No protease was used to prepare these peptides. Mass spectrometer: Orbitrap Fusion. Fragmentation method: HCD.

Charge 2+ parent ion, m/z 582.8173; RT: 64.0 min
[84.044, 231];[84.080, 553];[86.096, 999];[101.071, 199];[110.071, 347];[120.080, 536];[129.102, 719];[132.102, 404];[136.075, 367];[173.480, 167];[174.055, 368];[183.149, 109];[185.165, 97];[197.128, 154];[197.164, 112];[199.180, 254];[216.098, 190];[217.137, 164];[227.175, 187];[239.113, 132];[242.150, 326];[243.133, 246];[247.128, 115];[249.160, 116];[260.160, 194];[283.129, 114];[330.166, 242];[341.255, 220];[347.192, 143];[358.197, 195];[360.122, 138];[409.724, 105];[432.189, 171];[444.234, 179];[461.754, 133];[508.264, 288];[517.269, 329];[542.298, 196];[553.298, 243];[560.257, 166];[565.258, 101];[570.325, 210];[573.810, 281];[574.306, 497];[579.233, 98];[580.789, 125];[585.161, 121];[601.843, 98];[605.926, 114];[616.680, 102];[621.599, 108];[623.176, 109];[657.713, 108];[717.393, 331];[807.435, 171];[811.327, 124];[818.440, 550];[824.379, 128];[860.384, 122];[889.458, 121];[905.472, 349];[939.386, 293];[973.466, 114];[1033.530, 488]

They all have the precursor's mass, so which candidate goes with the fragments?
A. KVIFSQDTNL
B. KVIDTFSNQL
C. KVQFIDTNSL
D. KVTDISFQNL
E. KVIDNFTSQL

It is E, KVIDNFTSQL.

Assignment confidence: confident
Matched peaks: [(132.102, "y1"), (260.160, "y2"), (347.192, "y3"), (824.379, "y7"), (341.255, "b3"), (570.325, "b5"), (717.393, "b6"), (818.440, "b7"), (409.724, "b7²⁺"), (905.472, "b8"), (1033.530, "b9"), (517.269, "b9²⁺"), (242.150, "y2-H2O"), (243.133, "y2-NH3"), (330.166, "y3-NH3"), (553.298, "b5-NH3"), (444.234, "b8-H2O²⁺"), (508.264, "b9-H2O²⁺"), (573.810, "precursor-H2O²⁺"), (574.306, "precursor-NH3²⁺"), (216.098, "int. SQ"), (84.044, "imm(Q-NH3)"), (84.080, "imm(K-NH3)"), (86.096, "imm(L/I)"), (101.071, "imm(Q)"), (120.080, "imm(F)")]